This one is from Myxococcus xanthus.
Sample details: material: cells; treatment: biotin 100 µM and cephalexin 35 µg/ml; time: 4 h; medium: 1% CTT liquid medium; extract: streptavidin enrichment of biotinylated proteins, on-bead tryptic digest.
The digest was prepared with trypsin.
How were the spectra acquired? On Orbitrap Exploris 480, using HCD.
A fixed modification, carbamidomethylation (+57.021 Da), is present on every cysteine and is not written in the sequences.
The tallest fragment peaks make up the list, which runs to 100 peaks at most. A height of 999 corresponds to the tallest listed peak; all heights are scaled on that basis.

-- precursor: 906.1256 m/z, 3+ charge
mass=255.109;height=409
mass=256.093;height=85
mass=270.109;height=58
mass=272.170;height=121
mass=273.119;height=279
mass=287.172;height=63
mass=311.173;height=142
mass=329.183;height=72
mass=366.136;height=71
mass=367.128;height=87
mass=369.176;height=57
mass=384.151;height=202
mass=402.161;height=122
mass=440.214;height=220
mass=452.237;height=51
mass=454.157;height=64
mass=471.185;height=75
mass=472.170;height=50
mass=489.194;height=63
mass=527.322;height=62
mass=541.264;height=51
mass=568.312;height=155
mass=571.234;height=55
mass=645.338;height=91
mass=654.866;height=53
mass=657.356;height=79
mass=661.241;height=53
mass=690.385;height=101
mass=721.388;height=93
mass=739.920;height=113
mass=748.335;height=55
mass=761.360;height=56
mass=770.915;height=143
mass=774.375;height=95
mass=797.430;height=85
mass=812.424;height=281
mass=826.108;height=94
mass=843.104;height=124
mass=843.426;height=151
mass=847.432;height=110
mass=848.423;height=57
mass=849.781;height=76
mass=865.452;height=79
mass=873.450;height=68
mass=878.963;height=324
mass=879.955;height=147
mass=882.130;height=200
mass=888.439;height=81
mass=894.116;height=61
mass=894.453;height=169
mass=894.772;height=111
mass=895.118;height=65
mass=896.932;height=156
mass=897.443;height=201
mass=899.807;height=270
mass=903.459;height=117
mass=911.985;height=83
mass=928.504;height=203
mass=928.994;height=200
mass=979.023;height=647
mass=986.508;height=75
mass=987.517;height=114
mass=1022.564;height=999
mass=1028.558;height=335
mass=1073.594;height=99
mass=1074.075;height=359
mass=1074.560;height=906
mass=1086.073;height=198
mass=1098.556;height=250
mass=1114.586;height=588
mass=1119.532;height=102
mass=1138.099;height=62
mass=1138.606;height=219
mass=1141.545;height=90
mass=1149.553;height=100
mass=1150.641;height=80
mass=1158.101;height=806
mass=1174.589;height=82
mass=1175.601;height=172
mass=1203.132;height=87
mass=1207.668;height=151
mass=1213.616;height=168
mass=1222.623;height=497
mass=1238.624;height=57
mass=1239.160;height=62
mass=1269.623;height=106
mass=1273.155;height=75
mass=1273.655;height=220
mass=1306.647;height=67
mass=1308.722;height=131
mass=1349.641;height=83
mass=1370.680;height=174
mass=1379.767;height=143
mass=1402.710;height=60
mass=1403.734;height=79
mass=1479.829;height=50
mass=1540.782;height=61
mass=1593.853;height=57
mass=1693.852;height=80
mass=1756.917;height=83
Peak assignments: 272.170 is y2 +PR | 812.424 is y7 | 1022.564 is y9 +PL | 1150.641 is y10 +K | 1207.668 is y11 +G | 1308.722 is y12 +T | 654.866 is y12²⁺ | 1379.767 is y13 +A | 690.385 is y13²⁺ | 739.920 is y14²⁺ +V | 1593.853 is y15 +D | 797.430 is y15²⁺ | 1756.917 is y16 +Y | 878.963 is y16²⁺ | 928.504 is y17²⁺ +V | 979.023 is y18²⁺ +T | 1028.558 is y19²⁺ +V | 1086.073 is y20²⁺ +D | 1114.586 is y21²⁺ +G | 1158.101 is y22²⁺ +S | 1222.623 is y23²⁺ +E | 1273.155 is y24²⁺ +T | 273.119 is b3 +NGT | 402.161 is b4 +E | 489.194 is b5 +S | 661.241 is b7 +GD | 1213.616 is y23-H2O²⁺ | 255.109 is b3-H2O | 256.093 is b3-NH3 | 384.151 is b4-H2O | 471.185 is b5-H2O | 472.170 is b5-NH3 | 287.172 is internal TGK | 541.264 is internal PNETV | 1273.655 is y24²⁺ iso1
What it could be:
  NGTESGDVTVYDVATGKPLPNETVPR	probable, 90%
Formula: C116H186N32O43 | Monoisotopic mass: 2715.3352 Da | Explained intensity: 50% | Backbone bonds with an ion: 18 of 25 | Order taken from the database: N1-G2, P18-L19, P20-V24, P25-R26
Probable co-eluting peptide: TAVGITGNPGAVEPEPFR (2+), giving 329.183 is b4 | 645.338 is y5 | 774.375 is y6 | 873.450 is y7 | 1098.556 is y10 | 1269.623 is y12 | 1540.782 is y15